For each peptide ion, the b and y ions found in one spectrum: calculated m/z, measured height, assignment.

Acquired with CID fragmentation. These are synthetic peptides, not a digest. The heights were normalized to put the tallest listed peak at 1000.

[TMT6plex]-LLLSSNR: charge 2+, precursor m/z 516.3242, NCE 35
BEGIN PEAKS
689.39: 1000 y6
569.42: 700 b3
343.25: 690 b1
456.34: 660 b2
656.45: 460 b4
857.53: 440 b6
576.31: 400 y5
743.49: 370 b5
463.23: 360 y4
175.12: 300 y1
376.19: 230 y3
289.16: 60 y2
345.20: 40 y6^2
232.12: 10 y4^2
END PEAKS

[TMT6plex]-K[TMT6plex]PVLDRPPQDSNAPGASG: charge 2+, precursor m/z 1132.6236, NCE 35
BEGIN PEAKS
802.98: 1000 b10^2
1011.66: 930 b5
1253.59: 730 y13
587.43: 590 b1
1677.82: 530 y17
939.04: 360 b13^2
1097.49: 210 y12
903.38: 180 y10
1167.76: 170 b6
1051.59: 150 b16^2
1095.11: 150 b17^2
1604.95: 120 b10
1000.43: 100 y11
896.63: 80 b4
783.55: 70 b3
1016.07: 70 b15^2
388.18: 50 y5
846.50: 50 b11^2
987.56: 50 b14^2
1481.70: 50 y15
745.47: 40 b9^2
839.41: 40 y17^2
1368.61: 40 y14
684.48: 30 b2
1877.06: 30 b13
573.26: 20 y7
741.35: 20 y15^2
790.89: 20 y16^2
1264.81: 20 b7
1489.93: 20 b9
459.22: 10 y6
660.29: 10 y8
775.32: 10 y9
1580.77: 10 y16
1691.98: 10 b11
1806.03: 10 b12
END PEAKS

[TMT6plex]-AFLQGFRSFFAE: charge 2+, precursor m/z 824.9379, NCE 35
BEGIN PEAKS
751.41: 1000 b11^2
715.89: 280 b10^2
689.42: 190 b4
960.46: 190 y8
448.28: 170 b2
746.44: 160 b5
1088.52: 130 y9
1348.67: 130 y11
561.36: 110 b3
525.31: 100 b7^2
1201.60: 100 y10
301.21: 90 b1
642.36: 90 b9^2
756.37: 80 y6
893.51: 70 b6
568.82: 50 b8^2
674.84: 50 y11^2
903.44: 40 y7
600.27: 30 y5
601.30: 30 y10^2
1049.61: 30 b7
366.17: 20 y3
513.23: 20 y4
544.76: 20 y9^2
1283.71: 20 b9
452.22: 10 y7^2
1430.78: 10 b10
END PEAKS

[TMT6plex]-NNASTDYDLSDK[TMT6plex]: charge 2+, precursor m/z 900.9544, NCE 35
BEGIN PEAKS
832.40: 1000 b6
691.42: 890 y4
1110.49: 870 b8
969.51: 840 y6
376.28: 730 y1
1425.63: 700 b11
1272.62: 200 y9
458.26: 150 b2
529.29: 150 b3
806.45: 140 y5
578.33: 130 y3
1185.58: 120 y8
1223.57: 120 b9
616.33: 110 b4
1343.65: 110 y10
1084.54: 100 y7
995.46: 90 b7
344.21: 80 b1
491.30: 70 y2
717.37: 70 b5
1310.61: 60 b10
1457.70: 60 y11
672.33: 10 y10^2
END PEAKS

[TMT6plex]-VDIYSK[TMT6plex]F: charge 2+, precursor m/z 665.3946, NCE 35
BEGIN PEAKS
582.86: 1000 b6^2
444.27: 710 b2
886.52: 530 y5
1001.55: 290 y6
773.44: 260 y4
610.38: 200 y3
557.35: 160 b3
329.24: 150 b1
501.28: 150 y6^2
720.41: 110 b4
523.34: 90 y2
807.45: 70 b5
387.22: 30 y4^2
443.77: 30 y5^2
1164.70: 10 b6
END PEAKS

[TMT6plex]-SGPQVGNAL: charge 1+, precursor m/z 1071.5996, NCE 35
BEGIN PEAKS
940.50: 1000 b8
698.40: 920 b5
869.47: 830 b7
599.34: 560 b4
755.42: 370 b6
374.22: 50 b2
473.27: 30 y5
317.20: 20 b1
471.28: 20 b3
END PEAKS

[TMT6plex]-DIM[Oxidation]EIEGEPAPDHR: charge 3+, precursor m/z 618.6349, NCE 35
BEGIN PEAKS
692.35: 1000 y6
734.36: 420 b4
346.68: 340 y6^2
847.44: 310 b5
1162.55: 250 b8
524.26: 240 y4
312.18: 220 y2
976.49: 210 b6
878.41: 170 y8
605.32: 90 b3
1007.45: 90 y9
439.71: 80 y8^2
1033.51: 70 b7
595.29: 60 y5
840.39: 60 b13^2
298.15: 50 y5^2
458.28: 40 b2
821.39: 40 y7
262.63: 30 y4^2
504.23: 30 y9^2
560.77: 30 y10^2
345.20: 10 b1
411.20: 10 y7^2
698.81: 10 y12^2
1330.64: 10 b10
END PEAKS

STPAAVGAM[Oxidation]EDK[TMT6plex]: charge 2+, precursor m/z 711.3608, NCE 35
BEGIN PEAKS
617.32: 1000 y10^2
895.44: 520 y6
491.30: 150 y2
994.51: 140 y7
767.38: 80 y4
838.42: 80 y5
527.28: 70 b6
620.35: 70 y3
376.28: 50 y1
802.38: 50 b9
1065.54: 50 y8
428.21: 40 b5
533.28: 40 y8^2
655.34: 40 b8
667.84: 40 y11^2
1046.45: 40 b11
497.76: 30 y7^2
931.42: 30 b10
357.18: 20 b4
584.30: 20 b7
END PEAKS

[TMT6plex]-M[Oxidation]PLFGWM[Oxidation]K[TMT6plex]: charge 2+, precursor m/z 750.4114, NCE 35
BEGIN PEAKS
1123.62: 1000 y7
1124.55: 667 b7
377.21: 333 b1
709.39: 333 y3
END PEAKS

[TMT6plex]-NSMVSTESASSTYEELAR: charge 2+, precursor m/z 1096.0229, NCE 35
BEGIN PEAKS
661.35: 1000 b4
562.29: 720 b3
1530.69: 660 y14
1055.50: 540 y9
1213.57: 510 y11
978.48: 460 b7
1629.76: 340 y15
1342.61: 330 y12
1443.66: 330 y13
1065.51: 320 b8
881.44: 260 y7
431.25: 250 b2
780.39: 240 y6
1136.55: 230 b9
748.39: 200 b5
968.47: 200 y8
1126.54: 190 y10
488.28: 160 y4
1847.83: 150 y17
344.21: 130 b1
849.43: 130 b6
1223.58: 130 b10
359.24: 120 y3
1760.80: 110 y16
617.33: 80 y5
563.77: 60 y10^2
1574.72: 50 b13
1832.81: 40 b15
722.33: 30 y13^2
1703.76: 20 b14
528.25: 10 y9^2
END PEAKS

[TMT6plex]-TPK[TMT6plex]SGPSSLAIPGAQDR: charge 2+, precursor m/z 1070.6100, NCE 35
BEGIN PEAKS
1497.90: 1000 b11
643.32: 865 y6
905.50: 808 y16^2
1966.10: 385 b16
1384.82: 346 b10
1810.00: 346 y16
1026.63: 250 b6
983.55: 231 b16^2
1355.69: 173 y14
1268.66: 154 y13
756.40: 135 y7
827.44: 135 y8
1027.55: 135 y10
749.46: 115 b11^2
1313.78: 115 b9
1211.64: 96 y12
785.53: 77 b3
872.56: 77 b4
929.58: 77 b5
331.22: 58 b1
600.85: 38 b8^2
692.91: 38 b10^2
940.52: 38 y9
1113.67: 38 b7
1114.59: 38 y11
1200.70: 38 b8
418.20: 19 y3
489.24: 19 y4
514.28: 19 y10^2
546.26: 19 y5
797.98: 19 b12^2
826.49: 19 b13^2
1723.02: 19 b14
END PEAKS

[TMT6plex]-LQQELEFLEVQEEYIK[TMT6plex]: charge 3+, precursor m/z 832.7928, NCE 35
BEGIN PEAKS
376.28: 1000 y1
489.36: 590 y2
652.42: 518 y3
1458.80: 374 b10
781.47: 361 y4
970.54: 361 b6
1230.69: 337 b8
910.51: 289 y5
1359.74: 265 b9
1038.57: 241 y6
1117.61: 241 b7
728.41: 108 b4
841.50: 108 b5
763.92: 72 y10^2
1586.86: 72 b11
1137.64: 60 y7
519.79: 36 y6^2
599.37: 36 b3
471.31: 24 b2
569.32: 24 y7^2
1266.68: 24 y8
343.25: 12 b1
633.84: 12 y8^2
END PEAKS

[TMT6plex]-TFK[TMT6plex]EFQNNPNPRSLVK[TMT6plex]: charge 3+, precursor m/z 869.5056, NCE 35
BEGIN PEAKS
821.96: 1000 y12^2
376.28: 741 y1
734.40: 593 b8^2
839.95: 519 b10^2
1116.12: 444 b15^2
1138.65: 444 y15^2
570.36: 407 y8^2
748.43: 407 y11^2
831.56: 370 y5
964.59: 370 b4
620.36: 333 b6^2
675.46: 333 y4
1139.71: 333 y8
835.54: 296 b3
677.38: 259 b7^2
966.53: 259 b12^2
1467.80: 259 b8
1066.59: 222 b14^2
464.81: 185 y6^2
782.93: 185 b9^2
886.49: 185 y13^2
928.61: 185 y6
588.43: 148 y3
627.38: 148 y9^2
684.40: 148 y10^2
1065.12: 148 y14^2
1239.71: 148 b6
1353.76: 148 b7
475.34: 111 y2
1111.66: 111 b5
1564.85: 111 b9
1678.90: 111 b10
331.22: 74 b1
482.80: 74 b4^2
1010.04: 74 b13^2
1253.75: 74 y9
478.29: 37 b2
556.33: 37 b5^2
1042.66: 37 y7
1367.80: 37 y10
1495.85: 37 y11
1642.92: 37 y12
END PEAKS